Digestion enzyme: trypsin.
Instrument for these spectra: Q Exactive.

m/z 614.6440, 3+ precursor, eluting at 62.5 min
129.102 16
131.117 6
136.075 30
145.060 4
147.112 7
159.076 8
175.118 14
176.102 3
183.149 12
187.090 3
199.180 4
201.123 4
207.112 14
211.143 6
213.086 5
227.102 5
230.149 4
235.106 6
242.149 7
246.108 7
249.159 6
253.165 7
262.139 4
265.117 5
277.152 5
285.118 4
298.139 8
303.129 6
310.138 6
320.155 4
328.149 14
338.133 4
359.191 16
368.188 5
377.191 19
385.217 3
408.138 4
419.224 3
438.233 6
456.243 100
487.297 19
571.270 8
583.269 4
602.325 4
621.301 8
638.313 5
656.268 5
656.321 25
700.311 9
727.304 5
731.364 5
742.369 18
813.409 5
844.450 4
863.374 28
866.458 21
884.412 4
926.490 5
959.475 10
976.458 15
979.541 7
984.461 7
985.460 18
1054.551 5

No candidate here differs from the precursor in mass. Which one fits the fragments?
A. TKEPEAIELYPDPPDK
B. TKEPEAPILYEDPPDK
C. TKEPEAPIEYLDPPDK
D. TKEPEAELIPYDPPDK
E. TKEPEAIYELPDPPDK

B = TKEPEAPILYEDPPDK. b and y ions matched in the spectrum: 8 for A, 14 for B, 11 for C, 8 for D and 8 for E.

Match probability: 0.99
Assigned peaks: y1+ (147.112) | y2+ (262.139) | y5+ (571.270) | y6+ (700.311) | y7+ (863.374) | y8+ (976.458) | b2+ (230.149) | b3+ (359.191) | b4+ (456.243) | b6+ (656.321) | b7++ (377.191) | b8+ (866.458) | b9+ (979.541) | b13++ (742.369) | y1-H2O+ (129.102) | b4-H2O+ (438.233) | b6-H2O+ (638.313) | b6-NH3++ (320.155) | b7-H2O++ (368.188) | PI-CO internal (183.149) | PI internal (211.143) | DP internal (213.086) | EP internal (227.102) | LY-CO internal (249.159) | LY internal (277.152) | PEA internal (298.139) | DPP internal (310.138) | YED internal (408.138) | imm. Y (136.075)
Another precursor seems to contribute: IRDLEDALQR, charge 2, m/z 614.84; its peaks: y1+ (175.118) | b3+ (385.217) | y4+ (487.297) | y5+ (602.325) | y6+ (731.364) | b7+ (813.409) | y7+ (844.450) | b8+ (926.490) | y8+ (959.475) | b9+ (1054.551)